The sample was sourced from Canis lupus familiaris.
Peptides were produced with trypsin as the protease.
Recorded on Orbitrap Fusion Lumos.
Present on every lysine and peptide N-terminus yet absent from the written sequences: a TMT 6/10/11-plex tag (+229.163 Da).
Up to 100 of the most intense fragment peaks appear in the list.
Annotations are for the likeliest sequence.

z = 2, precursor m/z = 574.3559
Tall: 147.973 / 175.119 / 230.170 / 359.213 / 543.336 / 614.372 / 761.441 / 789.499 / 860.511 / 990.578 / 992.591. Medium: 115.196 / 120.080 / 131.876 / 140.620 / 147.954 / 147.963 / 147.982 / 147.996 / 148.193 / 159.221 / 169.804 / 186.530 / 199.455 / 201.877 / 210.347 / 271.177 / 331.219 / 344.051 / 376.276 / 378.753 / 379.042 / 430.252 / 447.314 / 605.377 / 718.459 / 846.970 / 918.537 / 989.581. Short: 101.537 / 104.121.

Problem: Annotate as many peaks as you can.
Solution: immonium F (120.080), y1 (175.119), tag ion (230.170), y2-NH3 (271.177), a1 (331.219), b1 (359.213), b2 (430.252), b3 (543.336), y5 (605.377), b4 (614.372), y6 (718.459), b5 (761.441), y7 (789.499), b6 (860.511)

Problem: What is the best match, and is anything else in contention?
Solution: EALAFVIR
P(correct): 0.99